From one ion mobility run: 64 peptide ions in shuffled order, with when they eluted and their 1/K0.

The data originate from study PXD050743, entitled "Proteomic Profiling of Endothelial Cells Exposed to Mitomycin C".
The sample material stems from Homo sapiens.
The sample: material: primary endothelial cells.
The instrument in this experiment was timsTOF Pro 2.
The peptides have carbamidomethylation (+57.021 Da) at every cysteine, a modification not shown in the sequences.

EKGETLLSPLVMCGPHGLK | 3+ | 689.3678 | 40.0 min | 0.959
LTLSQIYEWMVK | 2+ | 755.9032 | 61.4 min | 1.008
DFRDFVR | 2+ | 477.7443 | 23.7 min | 0.802
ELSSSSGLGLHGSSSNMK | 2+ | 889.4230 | 15.6 min | 1.105
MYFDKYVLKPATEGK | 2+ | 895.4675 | 29.2 min | 1.115
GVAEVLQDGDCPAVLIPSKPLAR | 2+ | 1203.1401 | 47.3 min | 1.329
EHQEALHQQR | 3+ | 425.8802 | 5.2 min | 0.744
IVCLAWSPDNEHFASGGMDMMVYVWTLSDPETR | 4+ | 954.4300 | 62.4 min | 1.092
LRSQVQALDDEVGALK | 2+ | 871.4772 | 30.5 min | 1.081
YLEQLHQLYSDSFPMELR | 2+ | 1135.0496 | 53.1 min | 1.257
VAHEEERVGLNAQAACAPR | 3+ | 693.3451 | 12.8 min | 0.947
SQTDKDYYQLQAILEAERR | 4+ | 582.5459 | 38.1 min | 0.816
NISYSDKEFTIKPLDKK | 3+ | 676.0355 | 23.9 min | 0.934
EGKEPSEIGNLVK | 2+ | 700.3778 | 19.4 min | 0.978
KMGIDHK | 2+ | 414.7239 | 5.1 min | 0.762
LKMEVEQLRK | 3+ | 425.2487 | 14.6 min | 0.718
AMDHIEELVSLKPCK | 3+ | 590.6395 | 32.9 min | 0.871
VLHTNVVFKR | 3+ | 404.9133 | 13.7 min | 0.733
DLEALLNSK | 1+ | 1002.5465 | 34.1 min | 1.163
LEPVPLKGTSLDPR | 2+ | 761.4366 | 28.9 min | 1.063
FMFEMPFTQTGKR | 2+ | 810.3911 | 48.7 min | 1.038
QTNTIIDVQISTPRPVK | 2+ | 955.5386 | 35.0 min | 1.207
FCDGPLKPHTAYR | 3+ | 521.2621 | 13.1 min | 0.873
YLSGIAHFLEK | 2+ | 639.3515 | 38.1 min | 0.995
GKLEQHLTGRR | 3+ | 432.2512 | 6.5 min | 0.723
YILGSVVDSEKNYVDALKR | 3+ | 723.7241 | 41.9 min | 0.982
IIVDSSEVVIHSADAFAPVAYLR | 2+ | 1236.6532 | 57.0 min | 1.410
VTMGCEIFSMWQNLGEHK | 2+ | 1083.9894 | 58.5 min | 1.267
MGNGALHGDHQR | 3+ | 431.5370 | 5.8 min | 0.749
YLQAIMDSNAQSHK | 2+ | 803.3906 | 18.3 min | 1.097
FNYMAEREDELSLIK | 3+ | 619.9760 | 38.0 min | 0.827
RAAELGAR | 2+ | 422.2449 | 6.1 min | 0.782
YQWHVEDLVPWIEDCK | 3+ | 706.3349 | 57.2 min | 0.858
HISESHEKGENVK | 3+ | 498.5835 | 5.1 min | 0.828
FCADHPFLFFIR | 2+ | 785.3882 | 56.3 min | 1.032
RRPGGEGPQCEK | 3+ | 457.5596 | 5.1 min | 0.747
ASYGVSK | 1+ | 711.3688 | 20.8 min | 1.060
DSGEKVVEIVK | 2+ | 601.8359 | 17.6 min | 0.925
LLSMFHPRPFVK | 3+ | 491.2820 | 32.9 min | 0.830
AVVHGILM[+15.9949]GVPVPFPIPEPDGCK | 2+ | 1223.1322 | 58.2 min | 1.293
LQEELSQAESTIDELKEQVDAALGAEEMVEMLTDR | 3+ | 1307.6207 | 63.7 min | 1.200
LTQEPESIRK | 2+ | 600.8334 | 8.3 min | 0.906
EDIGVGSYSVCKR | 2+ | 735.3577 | 17.2 min | 1.007
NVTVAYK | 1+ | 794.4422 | 17.0 min | 1.133
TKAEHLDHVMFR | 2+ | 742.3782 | 13.2 min | 1.011
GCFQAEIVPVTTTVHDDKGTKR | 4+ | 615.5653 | 24.4 min | 0.856
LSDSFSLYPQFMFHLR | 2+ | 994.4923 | 58.9 min | 1.182
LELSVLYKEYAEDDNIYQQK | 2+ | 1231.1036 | 47.3 min | 1.341
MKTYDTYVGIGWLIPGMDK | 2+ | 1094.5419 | 58.9 min | 1.223
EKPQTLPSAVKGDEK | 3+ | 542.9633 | 9.6 min | 0.848
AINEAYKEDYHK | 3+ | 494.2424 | 8.2 min | 0.763
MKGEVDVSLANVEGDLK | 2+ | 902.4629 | 37.2 min | 1.110
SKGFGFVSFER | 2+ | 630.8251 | 32.8 min | 0.951
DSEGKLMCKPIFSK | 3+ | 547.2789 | 21.0 min | 0.844
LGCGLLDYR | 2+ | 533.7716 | 30.6 min | 0.864
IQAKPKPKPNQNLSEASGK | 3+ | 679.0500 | 6.8 min | 0.894
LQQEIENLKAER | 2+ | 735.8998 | 15.4 min | 1.017
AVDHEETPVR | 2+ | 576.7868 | 7.2 min | 0.886
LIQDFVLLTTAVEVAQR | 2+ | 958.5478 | 61.6 min | 1.253
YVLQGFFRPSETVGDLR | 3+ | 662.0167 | 48.1 min | 0.879
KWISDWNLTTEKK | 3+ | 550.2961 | 27.3 min | 0.833
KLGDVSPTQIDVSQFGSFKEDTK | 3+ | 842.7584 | 38.7 min | 1.048
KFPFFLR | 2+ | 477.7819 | 42.0 min | 0.832
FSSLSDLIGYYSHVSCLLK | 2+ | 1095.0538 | 61.4 min | 1.335